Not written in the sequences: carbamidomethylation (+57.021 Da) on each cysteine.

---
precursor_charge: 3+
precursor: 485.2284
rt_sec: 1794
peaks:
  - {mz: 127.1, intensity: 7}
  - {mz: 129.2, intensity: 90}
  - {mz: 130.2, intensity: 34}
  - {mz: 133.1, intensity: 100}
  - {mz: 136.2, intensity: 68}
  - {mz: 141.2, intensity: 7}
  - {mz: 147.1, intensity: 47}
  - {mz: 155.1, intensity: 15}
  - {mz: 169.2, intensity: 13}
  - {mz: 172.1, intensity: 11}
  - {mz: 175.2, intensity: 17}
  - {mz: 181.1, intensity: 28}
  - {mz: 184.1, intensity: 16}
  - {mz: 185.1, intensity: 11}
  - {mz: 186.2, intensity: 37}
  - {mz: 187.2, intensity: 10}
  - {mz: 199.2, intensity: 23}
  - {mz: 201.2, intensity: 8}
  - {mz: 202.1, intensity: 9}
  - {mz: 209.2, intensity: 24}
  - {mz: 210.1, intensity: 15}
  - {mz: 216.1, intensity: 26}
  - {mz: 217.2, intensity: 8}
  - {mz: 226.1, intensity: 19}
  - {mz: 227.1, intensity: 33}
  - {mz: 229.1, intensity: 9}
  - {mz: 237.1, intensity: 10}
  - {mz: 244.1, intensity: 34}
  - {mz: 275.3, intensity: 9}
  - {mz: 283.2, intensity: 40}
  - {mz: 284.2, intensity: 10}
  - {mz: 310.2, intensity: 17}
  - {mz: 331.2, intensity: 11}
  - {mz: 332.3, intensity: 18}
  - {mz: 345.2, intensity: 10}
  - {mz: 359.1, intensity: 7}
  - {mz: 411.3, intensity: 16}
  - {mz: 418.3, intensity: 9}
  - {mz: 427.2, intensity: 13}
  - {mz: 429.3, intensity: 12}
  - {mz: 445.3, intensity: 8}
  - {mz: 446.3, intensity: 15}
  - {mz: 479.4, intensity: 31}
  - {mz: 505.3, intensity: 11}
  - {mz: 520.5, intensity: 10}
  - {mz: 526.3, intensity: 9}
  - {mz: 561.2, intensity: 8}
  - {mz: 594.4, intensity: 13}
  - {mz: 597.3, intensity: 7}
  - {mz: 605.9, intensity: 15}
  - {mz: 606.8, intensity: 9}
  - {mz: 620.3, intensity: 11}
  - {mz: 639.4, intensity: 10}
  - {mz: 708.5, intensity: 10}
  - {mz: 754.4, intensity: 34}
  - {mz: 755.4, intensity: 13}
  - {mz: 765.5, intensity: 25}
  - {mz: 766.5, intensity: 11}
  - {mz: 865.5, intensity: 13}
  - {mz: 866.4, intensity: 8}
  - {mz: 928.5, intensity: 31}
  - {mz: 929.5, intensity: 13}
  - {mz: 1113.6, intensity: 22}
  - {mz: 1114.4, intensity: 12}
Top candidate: DQPGQYGNDFGKK (0.99)
Formula: C63H92N18O22; Theoretical neutral mass: 1452.6634 Da; Precursor mass error: +0.0 ppm; Share of listed intensity explained: 36%; Cleavages seen: 9 of 12; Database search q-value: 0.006
Annotation: 136.2 imm. Y | 147.1 y1+ | 216.1 a2+ | 226.1 b2-H2O+ | 227.1 b2-NH3+ | 237.1 y6+++ | 244.1 b2+ | 275.3 y2+ | 310.2 y8+++ | 332.3 y3+ | 345.2 b6++ | 526.3 b5+ | 594.4 y5+ | 605.9 y11++ | 708.5 y6+ | 765.5 y7+ | 766.5 y7+ isotope | 928.5 y8+ | 929.5 y8+ isotope | 1113.6 y10+ | 1114.4 y10+ isotope

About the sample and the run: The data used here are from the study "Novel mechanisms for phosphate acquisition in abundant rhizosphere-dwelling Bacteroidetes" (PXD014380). The sample is from Flavobacterium sp. 316. Experimental condition: strain: DSM2064 (UW101); treatment: phosphate replete; dose: 1.4 mM KH2PO4; medium: Minimal A medium with glucose. Cleaved with trypsin. Run on Orbitrap Fusion ETD. Fragment masses are of low resolution, good to about 0.5 m/z.